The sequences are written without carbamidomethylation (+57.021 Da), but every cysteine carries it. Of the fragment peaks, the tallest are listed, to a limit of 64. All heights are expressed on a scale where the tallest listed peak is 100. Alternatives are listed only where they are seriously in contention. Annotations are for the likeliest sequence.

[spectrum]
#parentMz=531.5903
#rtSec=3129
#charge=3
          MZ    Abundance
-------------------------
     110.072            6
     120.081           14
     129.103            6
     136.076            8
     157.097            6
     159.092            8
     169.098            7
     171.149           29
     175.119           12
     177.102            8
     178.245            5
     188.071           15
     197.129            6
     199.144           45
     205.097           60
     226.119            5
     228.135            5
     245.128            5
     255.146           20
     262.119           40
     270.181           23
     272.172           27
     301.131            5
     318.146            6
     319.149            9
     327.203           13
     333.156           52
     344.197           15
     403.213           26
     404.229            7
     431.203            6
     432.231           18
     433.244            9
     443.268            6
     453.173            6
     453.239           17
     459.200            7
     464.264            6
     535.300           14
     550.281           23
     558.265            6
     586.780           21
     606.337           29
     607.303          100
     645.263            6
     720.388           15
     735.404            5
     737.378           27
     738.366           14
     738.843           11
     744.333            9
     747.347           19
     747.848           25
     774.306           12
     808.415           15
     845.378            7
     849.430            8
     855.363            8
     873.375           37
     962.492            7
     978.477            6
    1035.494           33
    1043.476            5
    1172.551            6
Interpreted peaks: 175.119 -> y1 +R, 272.172 -> y2 +P, 403.213 -> y3 +M, 550.281 -> y4 +F, 607.303 -> y5 +G, 720.388 -> y6 +I, 849.430 -> y7 +E, 978.477 -> y8 +E, 1035.494 -> y9 +G, 1172.551 -> y10 +H, 586.780 -> y10++, 747.347 -> y13++ +GTY, 157.097 -> b2 +VG, 558.265 -> b5 +TYH, 744.333 -> b7 +GE, 873.375 -> b8 +E, 1043.476 -> b10 +IG, 255.146 -> y2-NH3, 855.363 -> b8-H2O, 129.103 -> a2, 845.378 -> a8, 177.102 -> int GF-CO, 205.097 -> int GF, 301.131 -> int YH, 453.173 -> int HGEE, 459.200 -> int GTYH, 110.072 -> imm H, 120.081 -> imm F, 136.076 -> imm Y, 747.848 -> y13++ M+1
Suggested sequence: VGTYHGEEIGFMPR, 0.99
Explained intensity: 52%; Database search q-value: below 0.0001; Precursor neutral mass: 1591.749 Da
Further peaks fit a co-eluting peptide: VGPAMAAAFAR [z=2] - 464.264 -> y4, 535.300 -> y5, 606.337 -> y6, 737.378 -> y7, 808.415 -> y8, 962.492 -> y10

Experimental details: Sample organism: Moorella thermoacetica ATCC 39073. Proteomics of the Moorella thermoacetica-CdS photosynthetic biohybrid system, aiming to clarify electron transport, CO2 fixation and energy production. Sample details: strain: ATCC 39073. Protease for the digest: trypsin. Data were collected with HCD fragmentation on Orbitrap Fusion Lumos.